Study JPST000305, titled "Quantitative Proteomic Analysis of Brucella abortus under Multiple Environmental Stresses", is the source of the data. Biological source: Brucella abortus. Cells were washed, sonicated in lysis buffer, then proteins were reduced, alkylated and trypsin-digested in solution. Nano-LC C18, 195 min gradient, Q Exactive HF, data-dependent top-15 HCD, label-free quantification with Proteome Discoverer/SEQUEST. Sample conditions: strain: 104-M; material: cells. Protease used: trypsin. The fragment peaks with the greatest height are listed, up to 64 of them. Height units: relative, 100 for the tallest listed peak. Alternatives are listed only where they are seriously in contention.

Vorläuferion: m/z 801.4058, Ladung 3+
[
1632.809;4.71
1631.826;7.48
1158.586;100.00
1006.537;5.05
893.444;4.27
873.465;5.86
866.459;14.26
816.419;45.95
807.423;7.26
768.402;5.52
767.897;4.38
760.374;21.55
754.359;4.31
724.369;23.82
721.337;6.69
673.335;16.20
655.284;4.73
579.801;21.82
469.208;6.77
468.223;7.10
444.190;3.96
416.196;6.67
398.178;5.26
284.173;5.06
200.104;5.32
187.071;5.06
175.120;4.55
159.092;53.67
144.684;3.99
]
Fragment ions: 159.092 immonium W; 200.104 b3; 284.173 y2; 468.223 b6-H2O; 469.208 b6-NH3; 655.284 b7-NH3; 724.369 y13(2+); 754.359 b8-NH3; 767.897 y14(2+); 768.402 y14(2+) M+1; 807.423 y15-H2O(2+); 816.419 y15(2+); 893.444 y7; 1006.537 y8; 1631.826 y15
Proposed sequence: AGANTAWVPSPTAATLHATHYHK - fairly confident
Formula: C108H160N32O31; Theoretical neutral mass: 2401.1927 Da; Bond coverage: 7 of 22; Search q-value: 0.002; Protein match: Malate synthase G (glcB, Q57BM8); Observed mass: 2401.196 Da; Residues whose order the peaks leave open: A1-A3, N4-V8, P11-T15, H17-Y21, H22-K23